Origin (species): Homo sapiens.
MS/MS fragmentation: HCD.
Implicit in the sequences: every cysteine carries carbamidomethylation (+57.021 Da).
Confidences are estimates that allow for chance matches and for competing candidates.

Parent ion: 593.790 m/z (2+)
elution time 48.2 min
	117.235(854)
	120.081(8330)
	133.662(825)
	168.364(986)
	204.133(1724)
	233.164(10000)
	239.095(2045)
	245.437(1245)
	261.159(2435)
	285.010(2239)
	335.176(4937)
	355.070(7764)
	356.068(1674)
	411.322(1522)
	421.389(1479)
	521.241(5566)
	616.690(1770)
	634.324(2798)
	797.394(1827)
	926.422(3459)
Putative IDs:
* LFEYIGEMGK (0.90)
Chemical formula: C55H83N11O16S; Theoretical neutral mass: 1185.5740 Da; Backbone bonds with an ion: 6 of 9; From protein: Splicing factor 3B subunit 1 (SF3B1, O75533)
Fragment ions: 120.081 F immonium, 204.133 y2, 233.164 a2, 261.159 b2, 335.176 y3, 521.241 y5, 634.324 y6, 797.394 y7, 926.422 y8